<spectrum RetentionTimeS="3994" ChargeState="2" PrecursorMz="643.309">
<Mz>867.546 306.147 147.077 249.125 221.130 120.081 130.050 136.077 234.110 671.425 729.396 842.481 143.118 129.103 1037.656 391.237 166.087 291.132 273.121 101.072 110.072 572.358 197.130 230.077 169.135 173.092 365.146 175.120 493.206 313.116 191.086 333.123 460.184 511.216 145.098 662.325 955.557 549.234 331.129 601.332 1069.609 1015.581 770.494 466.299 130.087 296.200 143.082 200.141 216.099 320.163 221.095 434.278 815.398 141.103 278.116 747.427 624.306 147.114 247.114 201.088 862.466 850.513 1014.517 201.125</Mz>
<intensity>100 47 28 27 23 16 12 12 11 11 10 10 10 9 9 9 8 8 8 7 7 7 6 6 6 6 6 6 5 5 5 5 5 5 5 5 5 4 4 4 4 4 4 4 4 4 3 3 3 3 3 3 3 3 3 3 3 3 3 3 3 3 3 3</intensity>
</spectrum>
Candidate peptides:
* NDTFALIGYGSQ (confidence 0.99)
Explained intensity: 29%; Backbone bonds with an ion: 8 of 11; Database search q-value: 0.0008; Source protein: Ketol-acid reductoisomerase, mitochondrial (ILV5, P06168); Residues: 77-88; Taxon: Saccharomyces cerevisiae; Peptide ends: one end was not made by the enzyme; Residues the ladder does not order: N1-D2, F4-A5, G8-Y9
Identified fragments: 147.08 [y1], 120.08 [immonium F], 130.05 [y1-NH3], 136.08 [immonium Y], 234.11 [y2], 291.13 [y3], 273.12 [y3-H2O], 101.07 [immonium Q], 230.08 [b2], 365.15 [int(GYGS)], 493.21 [y5-H2O], 313.12 [b3-H2O], 460.18 [b4-H2O], 511.22 [y5], 662.33 [b6], 549.23 [b5], 331.13 [b3], 216.10 [y2-H2O], 320.16 [int(TFA)], 815.40 [b8-NH3], 278.12 [int(GYG)], 624.31 [y6]

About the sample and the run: Taxon: Saccharomyces cerevisiae. Proteolytic enzyme: trypsin. Note that fragmentation was by HCD.